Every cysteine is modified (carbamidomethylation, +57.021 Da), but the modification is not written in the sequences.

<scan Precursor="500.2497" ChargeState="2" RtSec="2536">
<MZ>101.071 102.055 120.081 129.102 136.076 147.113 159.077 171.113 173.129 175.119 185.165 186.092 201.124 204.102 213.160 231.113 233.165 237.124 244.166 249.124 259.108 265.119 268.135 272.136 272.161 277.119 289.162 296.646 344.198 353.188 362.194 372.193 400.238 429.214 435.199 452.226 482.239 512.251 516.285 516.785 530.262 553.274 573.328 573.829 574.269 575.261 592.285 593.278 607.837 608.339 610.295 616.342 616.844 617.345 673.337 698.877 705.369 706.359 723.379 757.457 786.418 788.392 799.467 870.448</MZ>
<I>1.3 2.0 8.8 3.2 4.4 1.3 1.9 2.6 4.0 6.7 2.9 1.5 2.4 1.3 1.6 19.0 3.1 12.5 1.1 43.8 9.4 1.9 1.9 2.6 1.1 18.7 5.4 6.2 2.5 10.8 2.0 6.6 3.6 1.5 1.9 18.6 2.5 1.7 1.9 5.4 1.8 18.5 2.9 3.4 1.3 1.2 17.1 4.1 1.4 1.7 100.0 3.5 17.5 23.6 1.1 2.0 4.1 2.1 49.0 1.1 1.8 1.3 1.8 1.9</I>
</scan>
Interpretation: EFLGTYNR
Estimated confidence: 99%
Modifications: none
Elemental formula: C45H66N12O14
Precursor error: +2.7 ppm
Share of listed intensity explained: 74%
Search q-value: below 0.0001
Protein's organism: Cricetulus griseus
Neutral mass: 998.485 Da
Order not fixed by the main ion series: none
Peaks accounted for: 102.055 is a1; 120.081 is imm. F; 136.076 is imm. Y; 159.077 is internal GT; 171.113 is internal LG; 175.119 is y1; 237.124 is internal TY-28; 249.124 is a2; 259.108 is b2-18; 265.119 is internal TY; 268.135 is y4-18^2; 272.136 is y2-17; 272.161 is internal LGT; 277.119 is b2; 289.162 is y2; 296.646 is y5-18^2; 353.188 is y6-18^2; 362.194 is y6^2; 372.193 is b3-18; 429.214 is b4-18; 435.199 is y3-17; 452.226 is y3; 530.262 is b5-18; 553.274 is y4; 592.285 is y5-18; 610.295 is y5; 705.369 is y6-18; 706.359 is y6-17; 723.379 is y6; 870.448 is y7

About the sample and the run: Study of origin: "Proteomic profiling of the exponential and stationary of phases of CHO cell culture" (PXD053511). Biological source: Cricetulus griseus. The enzyme used for digestion was trypsin. Instrument used: Orbitrap Eclipse. Fragmentation used: HCD.